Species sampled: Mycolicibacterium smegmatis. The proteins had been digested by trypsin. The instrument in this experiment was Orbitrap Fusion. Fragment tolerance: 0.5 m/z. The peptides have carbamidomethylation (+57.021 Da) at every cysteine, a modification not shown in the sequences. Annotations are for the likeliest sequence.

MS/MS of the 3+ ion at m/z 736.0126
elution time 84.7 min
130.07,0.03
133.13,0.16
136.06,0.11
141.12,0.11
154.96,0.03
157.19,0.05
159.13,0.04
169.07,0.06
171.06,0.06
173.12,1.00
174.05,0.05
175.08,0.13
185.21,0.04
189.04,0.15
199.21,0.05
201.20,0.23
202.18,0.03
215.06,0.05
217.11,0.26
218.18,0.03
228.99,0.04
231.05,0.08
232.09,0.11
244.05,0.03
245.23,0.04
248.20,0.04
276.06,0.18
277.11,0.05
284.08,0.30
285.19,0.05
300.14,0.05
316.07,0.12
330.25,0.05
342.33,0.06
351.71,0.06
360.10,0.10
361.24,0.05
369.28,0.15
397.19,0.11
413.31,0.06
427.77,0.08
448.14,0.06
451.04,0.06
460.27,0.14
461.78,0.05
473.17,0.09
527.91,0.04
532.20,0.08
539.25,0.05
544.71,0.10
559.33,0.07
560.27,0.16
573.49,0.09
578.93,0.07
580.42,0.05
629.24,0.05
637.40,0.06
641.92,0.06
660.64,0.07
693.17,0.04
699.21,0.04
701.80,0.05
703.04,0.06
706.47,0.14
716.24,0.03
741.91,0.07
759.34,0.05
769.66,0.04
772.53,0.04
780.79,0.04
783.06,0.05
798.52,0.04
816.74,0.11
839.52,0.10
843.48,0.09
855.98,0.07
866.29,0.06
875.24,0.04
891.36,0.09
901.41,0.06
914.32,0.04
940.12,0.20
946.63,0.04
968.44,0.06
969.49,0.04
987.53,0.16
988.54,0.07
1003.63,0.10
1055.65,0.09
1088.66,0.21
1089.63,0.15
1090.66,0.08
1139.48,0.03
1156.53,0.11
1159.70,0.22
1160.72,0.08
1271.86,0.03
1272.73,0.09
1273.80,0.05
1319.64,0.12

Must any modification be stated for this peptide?
No, none to report.

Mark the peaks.
- 175.08: y1
- 460.27: y3
- 559.33: y4
- 706.47: y5
- 843.48: y6
- 987.53: y8
- 1088.66: y9
- 1159.70: y10
- 580.42: y10^2
- 1272.73: y11
- 816.74: y14^2
- 1003.63: y17^2
- 201.20: b2
- 316.07: b3
- 157.19: y1-H2O
- 173.12: a2
- 544.71: y9^2 or y14^3
- 159.13: immonium W
- 988.54: y8 M+1
- 1089.63: y9 M+1
- 1160.72: y10 M+1
- 1273.80: y11 M+1

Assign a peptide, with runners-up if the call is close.
- SLDCVDDELATSGHFVWVR (confidence 99%)